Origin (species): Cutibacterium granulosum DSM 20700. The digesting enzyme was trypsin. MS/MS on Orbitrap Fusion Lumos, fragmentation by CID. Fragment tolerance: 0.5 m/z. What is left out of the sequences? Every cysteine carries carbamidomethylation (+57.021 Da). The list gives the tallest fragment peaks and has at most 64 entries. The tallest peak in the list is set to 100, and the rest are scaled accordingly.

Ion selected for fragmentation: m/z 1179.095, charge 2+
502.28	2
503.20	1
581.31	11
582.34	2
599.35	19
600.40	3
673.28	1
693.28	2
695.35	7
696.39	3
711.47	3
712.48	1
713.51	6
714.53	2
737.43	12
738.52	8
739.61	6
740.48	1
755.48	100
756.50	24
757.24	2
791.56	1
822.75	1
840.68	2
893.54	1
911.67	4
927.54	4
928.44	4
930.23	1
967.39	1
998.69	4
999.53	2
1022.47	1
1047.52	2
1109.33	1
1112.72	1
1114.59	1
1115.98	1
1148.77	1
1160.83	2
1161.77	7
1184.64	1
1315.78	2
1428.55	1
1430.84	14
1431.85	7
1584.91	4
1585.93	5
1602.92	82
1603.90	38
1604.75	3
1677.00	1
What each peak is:
502.28 y4
755.48 y6
927.54 y8
739.61 b7
840.68 b8
911.67 b9
998.69 b10
1315.78 b13
1430.84 b14
1602.92 b16
737.43 y6-18
1584.91 b16-18
1585.93 b16-17
711.47 a7
740.48 b7 13C
756.50 y6 13C
999.53 b10 13C
1431.85 b14 13C
1603.90 b16 13C
Candidates: {"KLVVEAVTASGEMDGDPRPTER": 0.90}
Elemental formula: C98H165N29O36S
Monoisotopic mass: 2356.1693 Da
Explained intensity: 75%
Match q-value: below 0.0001
Protein match: Valine--tRNA ligase (valS, A0A9X5LTV8)
Neutral mass: 2356.175 Da
Stretches of unproven order: K1-V7, G11-M13, G15-D16, P17-R18, P19-R22